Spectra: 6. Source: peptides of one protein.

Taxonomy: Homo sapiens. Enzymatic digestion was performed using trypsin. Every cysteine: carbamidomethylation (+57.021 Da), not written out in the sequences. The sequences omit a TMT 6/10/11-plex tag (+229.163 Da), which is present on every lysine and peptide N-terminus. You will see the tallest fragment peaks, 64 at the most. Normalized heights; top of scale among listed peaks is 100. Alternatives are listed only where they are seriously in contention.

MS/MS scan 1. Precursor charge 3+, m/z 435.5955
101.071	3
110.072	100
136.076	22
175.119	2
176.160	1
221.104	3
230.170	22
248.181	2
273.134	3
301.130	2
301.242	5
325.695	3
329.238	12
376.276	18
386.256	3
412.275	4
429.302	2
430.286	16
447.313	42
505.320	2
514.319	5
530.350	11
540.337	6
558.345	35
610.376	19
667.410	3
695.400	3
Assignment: VTQHYAK (0.99)
Fragment assignments: 101.071 -> imm Q | 110.072 -> imm H | 136.076 -> imm Y | 230.170 -> intact tag | 273.134 -> int HY-CO | 301.130 -> int HY | 301.242 -> a1+ | 329.238 -> b1+ | 376.276 -> y1+ | 412.275 -> b2-H2O+ | 429.302 -> y2-H2O+ | 430.286 -> b2+ | 447.313 -> y2+ | 530.350 -> a3+ | 540.337 -> b3-H2O+ | 558.345 -> b3+ | 610.376 -> y3+ | 667.410 -> a4+ | 695.400 -> b4+

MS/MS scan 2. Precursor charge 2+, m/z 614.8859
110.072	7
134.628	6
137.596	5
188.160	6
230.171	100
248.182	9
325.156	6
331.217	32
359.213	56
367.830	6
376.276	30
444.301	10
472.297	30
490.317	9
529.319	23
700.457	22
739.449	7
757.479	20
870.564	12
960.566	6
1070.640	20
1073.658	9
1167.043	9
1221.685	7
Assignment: ELGPLNK (0.99)
Fragment assignments: 230.171 -> intact tag | 331.217 -> a1+ | 359.213 -> b1+ | 376.276 -> y1+ | 444.301 -> a2+ | 472.297 -> b2+ | 490.317 -> y2+ | 529.319 -> b3+ | 700.457 -> y4+ | 739.449 -> b5+ | 757.479 -> y5+ | 870.564 -> y6+

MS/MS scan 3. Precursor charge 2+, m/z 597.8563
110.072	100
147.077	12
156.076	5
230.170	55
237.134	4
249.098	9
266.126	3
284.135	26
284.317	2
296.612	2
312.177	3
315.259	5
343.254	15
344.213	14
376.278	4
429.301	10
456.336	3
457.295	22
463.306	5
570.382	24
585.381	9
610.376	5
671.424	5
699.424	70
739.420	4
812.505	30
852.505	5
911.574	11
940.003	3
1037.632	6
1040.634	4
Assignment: NIIELVHQ (0.99)
Fragment assignments: 110.072 -> imm H | 147.077 -> y1+ | 230.170 -> intact tag | 237.134 -> int VH | 266.126 -> y2-H2O+ | 284.135 -> y2+ | 344.213 -> b1+ | 429.301 -> a2+ | 457.295 -> b2+ | 570.382 -> b3+ | 671.424 -> a4+ | 699.424 -> b4+ | 812.505 -> b5+ | 911.574 -> b6+

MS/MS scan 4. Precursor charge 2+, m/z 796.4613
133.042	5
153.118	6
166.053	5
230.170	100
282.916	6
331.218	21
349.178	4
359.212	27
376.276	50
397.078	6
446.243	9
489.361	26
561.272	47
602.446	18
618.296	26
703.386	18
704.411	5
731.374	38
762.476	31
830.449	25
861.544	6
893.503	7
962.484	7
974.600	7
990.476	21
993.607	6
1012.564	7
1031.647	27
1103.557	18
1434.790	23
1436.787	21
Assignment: ESDGLVCLLK (0.99)
Fragment assignments: 133.042 -> imm C(cam) | 230.170 -> intact tag | 331.218 -> a1+ | 359.212 -> b1+ | 376.276 -> y1+ | 446.243 -> b2+ | 489.361 -> y2+ | 561.272 -> b3+ | 602.446 -> y3+ | 618.296 -> b4+ | 703.386 -> a5+ | 731.374 -> b5+ | 762.476 -> y4+ | 830.449 -> b6+ | 861.544 -> y5+ | 962.484 -> a7+ | 990.476 -> b7+ | 1031.647 -> y7+ | 1103.557 -> b8+

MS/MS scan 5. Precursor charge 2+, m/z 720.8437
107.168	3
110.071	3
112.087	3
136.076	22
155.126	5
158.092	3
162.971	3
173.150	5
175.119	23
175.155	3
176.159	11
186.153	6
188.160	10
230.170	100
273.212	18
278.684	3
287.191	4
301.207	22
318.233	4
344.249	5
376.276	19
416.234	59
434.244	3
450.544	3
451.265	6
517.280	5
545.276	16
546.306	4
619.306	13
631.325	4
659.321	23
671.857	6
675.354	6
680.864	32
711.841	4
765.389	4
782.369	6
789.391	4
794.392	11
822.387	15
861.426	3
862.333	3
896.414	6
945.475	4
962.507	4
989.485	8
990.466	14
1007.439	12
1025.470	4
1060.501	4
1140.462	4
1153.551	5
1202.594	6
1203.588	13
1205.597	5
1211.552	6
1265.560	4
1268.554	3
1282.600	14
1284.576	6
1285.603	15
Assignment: ADENYY[Phospho]K (0.99)
Fragment assignments: 136.076 -> imm Y | 230.170 -> intact tag | 273.212 -> a1+ | 301.207 -> b1+ | 376.276 -> y1+ | 416.234 -> b2+ | 517.280 -> a3+ | 545.276 -> b3+ | 619.306 -> y2+ | 631.325 -> a4+ | 659.321 -> b4+ | 671.857 -> precursor-H3PO4++ | 711.841 -> precursor-H2O++ | 782.369 -> y3+ | 794.392 -> a5+ | 822.387 -> b5+ | 896.414 -> y4+ | 1007.439 -> y5-H2O+

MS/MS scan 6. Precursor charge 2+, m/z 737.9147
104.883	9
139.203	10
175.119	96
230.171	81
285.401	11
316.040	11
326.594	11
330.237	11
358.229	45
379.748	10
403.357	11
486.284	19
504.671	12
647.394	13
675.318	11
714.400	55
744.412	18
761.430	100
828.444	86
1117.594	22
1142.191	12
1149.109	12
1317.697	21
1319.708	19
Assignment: QQLDNPYIVR (0.99)
Fragment assignments: 175.119 -> y1+ | 230.171 -> intact tag | 330.237 -> a1+ | 358.229 -> b1+ | 486.284 -> b2+ | 647.394 -> y5+ | 714.400 -> b4+ | 744.412 -> y6-NH3+ | 761.430 -> y6+ | 828.444 -> b5+ | 1117.594 -> y9+

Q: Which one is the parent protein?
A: Tyrosine-protein kinase SYK (SYK, P43405).

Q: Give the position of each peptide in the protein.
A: ESDGLVCLLK (95-104), QQLDNPYIVR (425-434), ELGPLNK (452-458), NIIELVHQ (470-477), VTQHYAK (503-509), ADENYYK (521-527).

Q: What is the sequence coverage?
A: 8%, that is 49 of 635 residues.